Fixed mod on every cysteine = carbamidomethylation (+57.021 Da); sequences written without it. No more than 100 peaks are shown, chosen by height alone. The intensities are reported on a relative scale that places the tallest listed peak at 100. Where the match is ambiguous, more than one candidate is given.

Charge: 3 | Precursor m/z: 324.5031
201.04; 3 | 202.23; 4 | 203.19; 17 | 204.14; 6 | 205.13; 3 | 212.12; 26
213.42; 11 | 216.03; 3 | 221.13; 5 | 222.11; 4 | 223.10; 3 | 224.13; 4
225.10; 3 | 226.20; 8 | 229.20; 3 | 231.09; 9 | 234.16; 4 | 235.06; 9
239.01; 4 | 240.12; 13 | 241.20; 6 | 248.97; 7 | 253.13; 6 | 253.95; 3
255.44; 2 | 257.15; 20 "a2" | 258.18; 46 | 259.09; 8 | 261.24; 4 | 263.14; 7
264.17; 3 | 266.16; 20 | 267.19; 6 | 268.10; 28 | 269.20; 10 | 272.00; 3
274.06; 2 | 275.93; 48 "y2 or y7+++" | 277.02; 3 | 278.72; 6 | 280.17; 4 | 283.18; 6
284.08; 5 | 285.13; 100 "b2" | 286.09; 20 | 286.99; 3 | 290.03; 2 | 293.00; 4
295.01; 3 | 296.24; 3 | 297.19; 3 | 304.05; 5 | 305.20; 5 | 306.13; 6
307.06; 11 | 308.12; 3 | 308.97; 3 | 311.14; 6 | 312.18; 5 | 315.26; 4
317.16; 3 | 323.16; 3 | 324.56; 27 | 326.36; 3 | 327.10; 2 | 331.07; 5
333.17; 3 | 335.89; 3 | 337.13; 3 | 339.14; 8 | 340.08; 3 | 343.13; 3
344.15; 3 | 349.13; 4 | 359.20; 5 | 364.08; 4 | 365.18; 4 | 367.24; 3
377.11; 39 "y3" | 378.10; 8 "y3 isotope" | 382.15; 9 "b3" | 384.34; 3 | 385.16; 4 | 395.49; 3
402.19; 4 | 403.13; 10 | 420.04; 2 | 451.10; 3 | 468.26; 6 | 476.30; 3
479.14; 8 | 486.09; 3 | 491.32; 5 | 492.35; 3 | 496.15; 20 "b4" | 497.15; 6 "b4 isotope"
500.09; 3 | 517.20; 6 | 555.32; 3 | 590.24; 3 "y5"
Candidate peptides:
#1 FHPNVTEK, probability 0.95
Elemental formula: C44H66N12O13 | Theoretical neutral mass: 970.4872 Da | Share of listed intensity explained: 31% | Bonds covered: 4 of 7 | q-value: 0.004 | From protein: Cryptic catabolic NAD-specific glutamate dehydrogenase GudB (gudB, P50735) | Species: Bacillus subtilis | Residues whose order the peaks leave open: F1-H2, T6-K8

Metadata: Species of origin: Bacillus subtilis subsp. subtilis NCIB 3610 = ATCC 6051 = DSM 10. Recorded for this sample: strain: NCIB 3610; material: pellicle biofilm cells; time: 28 h. Digestion of the proteins employed trypsin. Spectra were acquired by HCD fragmentation. Fragment m/z values are accurate only to about 0.5.